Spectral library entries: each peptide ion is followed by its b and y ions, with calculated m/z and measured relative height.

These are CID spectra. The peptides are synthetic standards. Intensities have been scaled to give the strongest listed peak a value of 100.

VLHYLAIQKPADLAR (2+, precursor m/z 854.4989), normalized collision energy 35
642.36 100 [y6];
1082.63 90 [y10];
748.42 84 [y13++];
1011.59 73 [y9];
697.40 67 [b6];
810.49 67 [b7];
770.45 65 [y7];
898.51 64 [y8];
1195.72 57 [y11];
938.55 43 [b8];
626.37 38 [b5];
1358.78 34 [y12];
1349.76 32 [b12];
1066.64 30 [b9];
359.24 27 [y3];
350.22 24 [b3];
598.36 22 [y11++];
513.28 22 [b4];
474.27 12 [y4];
804.96 12 [y14++];
1533.88 11 [b14];
679.89 10 [y12++];
1234.73 5 [b11];
1495.84 2 [y13];
545.30 2 [y5];
582.35 2 [b10++];
1462.84 2 [b13];
675.38 1 [b12++];
541.82 1 [y10++];
731.92 1 [b13++];
767.44 1 [b14++];
506.30 1 [y9++];
1163.69 1 [b10];
617.87 1 [b11++];
246.16 1 [y2];
405.75 1 [b7++]

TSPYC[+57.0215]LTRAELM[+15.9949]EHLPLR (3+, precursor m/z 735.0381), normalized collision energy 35
1008.01 100 [y16++];
722.32 31 [b6];
909.93 29 [b15++];
720.34 27 [b12++];
877.96 25 [y14++];
959.49 22 [y15++];
690.87 18 [y11++];
853.39 18 [b14++];
635.40 15 [y5];
512.78 13 [y8++];
385.26 13 [y3];
797.94 10 [y13++];
498.34 10 [y4];
1015.00 10 [b17++];
764.44 9 [y6];
911.48 6 [y7];
1179.55 6 [b10];
784.86 5 [b13++];
456.24 5 [y7++];
577.31 4 [y9++];
958.46 4 [b16++];
1024.56 4 [y8];
741.40 4 [y12++];
609.23 3 [b5];
1224.64 3 [y10];
490.24 3 [b8++];
1051.53 3 [y17++];
590.28 3 [b10++];
1050.50 3 [b9];
525.76 3 [b9++];
318.20 2 [y5++];
1292.63 2 [b11];
449.20 1 [b4];
288.20 1 [y2];
1153.60 1 [y9];
1439.67 1 [b12];
1568.71 1 [b13];
1380.74 1 [y11];
286.14 1 [b3]

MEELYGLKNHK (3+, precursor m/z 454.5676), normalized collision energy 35
615.83 100 [y10++];
551.31 52 [y9++];
261.09 15 [b2];
608.29 14 [b10++];
486.78 5 [y8++];
430.24 3 [y7++];
390.13 2 [b3];
398.21 1 [y3];
348.71 1 [y6++];
723.30 1 [b6];
147.11 1 [y1];
696.42 1 [y6];
526.31 1 [y4];
503.22 1 [b4];
859.48 1 [y7];
666.28 1 [b5];
539.77 1 [b9++];
836.39 1 [b7];
284.17 1 [y2];
639.39 1 [y5];
320.20 1 [y5++];
482.74 1 [b8++];
964.48 1 [b8];
1078.52 1 [b9];
972.56 1 [y8]

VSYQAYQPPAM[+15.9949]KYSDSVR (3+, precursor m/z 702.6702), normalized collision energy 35
633.81 100 [y11++];
814.89 63 [y14++];
779.37 53 [y13++];
878.92 28 [y15++];
960.45 20 [y16++];
840.39 15 [b7];
815.88 14 [b14++];
1003.97 10 [y17++];
549.27 7 [b5];
690.83 5 [b12++];
478.23 4 [b4];
585.28 3 [y10++];
361.22 3 [y3];
712.33 3 [b6];
873.40 2 [b15++];
726.34 2 [y6];
563.28 1 [y5];
501.24 1 [y8++];
1266.61 1 [y11];
772.37 1 [b13++];
937.44 1 [b8];
427.72 1 [y7++];
350.17 1 [b3];
476.25 1 [y4];
536.76 1 [y9++];
916.91 1 [b16++];
854.44 1 [y7];
1105.53 1 [b10];
1252.57 1 [b11];
1169.56 1 [y10];
966.45 1 [b17++];
1001.47 1 [y8];
282.14 1 [y5++];
1072.51 1 [y9];
274.19 1 [y2];
1034.49 1 [b9];
1380.66 1 [b12];
1394.67 1 [y12];
1557.74 1 [y13];
1628.77 1 [y14];
1745.78 1 [b15]

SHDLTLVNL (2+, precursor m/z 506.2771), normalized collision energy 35
766.41 100 [b7];
440.73 58 [b8++];
246.14 50 [y2];
667.34 26 [b6];
880.45 21 [b8];
383.71 17 [b7++];
345.21 14 [y3];
554.26 7 [b5];
458.30 6 [y4];
453.21 4 [b4];
559.34 2 [y5];
787.46 1 [y7];
334.17 1 [b6++];
225.10 1 [b2];
340.13 1 [b3];
227.11 1 [b4++];
672.43 1 [y6]

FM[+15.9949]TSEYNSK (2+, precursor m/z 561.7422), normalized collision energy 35
828.37 100 [y7];
295.11 30 [b2];
727.33 24 [y6];
511.25 12 [y4];
396.16 9 [b3];
640.29 6 [y5];
488.21 5 [y8++];
975.41 4 [y8];
348.19 3 [y3];
612.23 2 [b5];
976.37 2 [b8];
234.14 2 [y2];
889.34 2 [b7];
775.30 1 [b6];
483.19 1 [b4];
256.13 1 [y4++];
414.69 1 [y7++];
364.17 1 [y6++];
320.65 1 [y5++]

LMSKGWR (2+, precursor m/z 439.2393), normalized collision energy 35
633.35 100 [y5];
418.22 61 [y3];
382.70 52 [y6++];
317.18 30 [y5++];
546.31 14 [y4];
361.20 12 [y2];
245.13 11 [b2];
764.39 8 [y6];
332.16 8 [b3];
703.36 7 [b6];
175.12 6 [y1];
352.18 4 [b6++];
273.66 2 [y4++];
517.28 2 [b5];
460.26 2 [b4];
259.14 1 [b5++]

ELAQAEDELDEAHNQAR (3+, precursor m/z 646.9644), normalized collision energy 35
713.81 100 [y12++];
848.88 56 [y15++];
813.36 33 [y14++];
527.26 16 [y9++];
313.16 13 [y5++];
625.32 12 [y5];
488.26 6 [y4];
696.35 6 [y6];
243.13 5 [b2];
825.40 4 [y7];
413.20 4 [y7++];
314.17 4 [b3];
513.27 3 [b5];
442.23 3 [b4];
940.42 3 [y8];
649.29 2 [y11++];
348.68 2 [y6++];
374.21 1 [y3];
905.42 1 [y16++];
1053.51 1 [y9];
246.16 1 [y2];
757.34 1 [b7];
886.38 1 [b8];
783.34 1 [b14++];
999.46 1 [b9];
1114.49 1 [b10];
1182.55 1 [y10];
1451.63 1 [b13];
1243.53 1 [b11];
882.89 1 [b16++];
1297.58 1 [y11];
847.37 1 [b15++];
1426.62 1 [y12];
1314.57 1 [b12]

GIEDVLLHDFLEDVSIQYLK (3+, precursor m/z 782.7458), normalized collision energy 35
751.43 100 [y6];
748.87 59 [b13++];
962.49 32 [b17++];
841.92 32 [b15++];
664.40 32 [y5];
691.35 31 [b12++];
965.53 29 [y8];
626.83 28 [b11++];
627.33 28 [b6];
1094.57 25 [y9];
798.40 24 [b14++];
551.32 23 [y4];
1044.02 22 [b18++];
423.26 21 [y3];
1139.57 19 [b10];
850.50 17 [y7];
1252.66 14 [b11];
740.42 12 [b7];
677.87 10 [y11++];
1088.56 9 [y18++];
966.53 8 [y16++];
916.99 8 [y15++];
604.33 7 [y10++];
898.46 6 [b16++];
992.50 5 [b9];
1207.66 5 [y10];
570.29 5 [b10++];
877.48 5 [b8];
547.79 4 [y9++];
1024.04 4 [y17++];
860.45 4 [y14++];
514.25 4 [b5];
1496.73 4 [b13];
735.38 4 [y12++];
425.76 3 [y7++];
803.91 3 [y13++];
415.18 3 [b4];
1381.70 3 [b12];
260.20 3 [y2];
483.27 2 [y8++];
1595.80 2 [b14];
376.22 2 [y6++];
439.24 1 [b8++];
1354.73 1 [y11];
300.16 1 [b3];
1145.10 1 [y19++];
1469.75 1 [y12];
1682.83 1 [b15]

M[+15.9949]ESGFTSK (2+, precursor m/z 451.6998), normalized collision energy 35
626.31 100 [y6];
277.09 37 [b2];
539.28 32 [y5];
335.19 25 [y3];
234.14 18 [y2];
364.12 13 [b3];
755.36 11 [y7];
421.14 10 [b4];
756.29 7 [b7];
482.26 5 [y4];
568.21 4 [b5];
669.25 3 [b6];
147.11 2 [y1];
378.18 2 [y7++];
313.66 1 [y6++];
270.14 1 [y5++]

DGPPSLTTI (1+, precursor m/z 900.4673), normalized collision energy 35
728.42 100 [y7];
769.37 53 [b8];
668.33 49 [b7];
567.28 42 [b6];
785.44 7 [y8];
631.37 6 [y6];
454.19 3 [b5];
367.16 2 [b4];
447.28 1 [y4];
534.31 1 [y5];
270.11 1 [b3];
334.20 1 [y3]

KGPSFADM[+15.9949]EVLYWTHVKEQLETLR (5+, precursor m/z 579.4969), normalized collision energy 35
568.30 100 [y13+++];
682.03 45 [y16+++];
539.75 33 [b10++];
731.05 29 [y17+++];
490.21 25 [b9++];
703.34 25 [b7];
425.69 23 [b8++];
517.28 22 [b5];
770.42 19 [y12++];
769.39 18 [y18+++];
558.32 18 [y9++];
518.29 13 [y4];
588.31 13 [b6];
979.42 10 [b9];
596.29 9 [b11++];
677.82 9 [b12++];
508.79 8 [y8++];
851.95 7 [y13++];
626.85 7 [y10++];
631.38 6 [y5];
908.49 5 [y14++];
352.17 5 [b7++];
793.07 5 [y19+++];
755.03 5 [b19+++];
850.38 4 [b8];
835.74 4 [b21+++];
389.25 4 [y3];
712.35 4 [b18+++];
370.21 3 [b4];
418.24 3 [y10+++];
593.61 3 [b15+++];
288.20 3 [y2];
759.44 3 [y6];
669.33 3 [b17+++];
821.38 3 [b14++];
380.22 2 [y6++];
175.12 2 [y1];
294.66 2 [b6++];
372.55 2 [y9+++];
1078.49 1 [b10];
888.48 1 [y7];
316.19 1 [y5++];
259.14 1 [b5++];
339.53 1 [y8+++];
958.03 1 [y15++];
922.46 1 [y23+++];
1003.50 1 [b17++];
939.45 1 [b16++];
283.18 1 [b3];
186.12 1 [b2];
869.42 1 [b22+++];
903.45 1 [y22+++];
195.13 1 [y3++];
1191.57 1 [b11];
1022.55 1 [y16++];
1016.57 1 [y8];
1115.64 1 [y9];
1188.59 1 [b20++];
1153.58 1 [y18++];
1252.70 1 [y10];
1068.02 1 [b18++]

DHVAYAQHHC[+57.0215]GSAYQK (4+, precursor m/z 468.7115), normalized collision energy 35
540.58 100 [y14+++];
407.17 51 [b10+++];
407.18 51 [y7++];
253.09 44 [b2];
507.56 43 [y13+++];
544.24 38 [y9++];
643.79 36 [y11++];
530.24 30 [b9++];
509.27 27 [y4];
717.80 25 [b13++];
575.91 25 [b15+++];
586.26 23 [b5];
586.27 23 [y15+++];
426.18 23 [b11+++];
438.23 23 [y3];
799.33 21 [b14++];
483.88 21 [y12+++];
423.20 19 [b4];
596.30 19 [y5];
352.16 17 [b3];
725.32 16 [y12++];
429.53 15 [y11+++];
653.33 14 [y6];
608.27 13 [y10++];
657.30 11 [b6];
533.22 10 [b14+++];
760.84 9 [y13++];
363.16 9 [y9+++];
785.36 8 [b7];
475.71 7 [y8++];
329.15 7 [b6++];
275.17 7 [y2];
682.28 7 [b12++];
813.36 6 [y7];
147.11 6 [y1];
461.71 5 [b8++];
478.87 5 [b13+++];
922.42 3 [b8];
405.85 3 [y10+++];
255.14 3 [y4++];
950.41 3 [y8];
638.77 3 [b11++];
393.18 2 [b7++];
219.62 2 [y3++];
327.17 1 [y6++];
298.66 1 [y5++];
308.14 1 [b8+++];
317.48 1 [y8+++];
1059.48 1 [b9];
1087.47 1 [y9];
212.10 1 [b4++];
138.09 1 [y2++]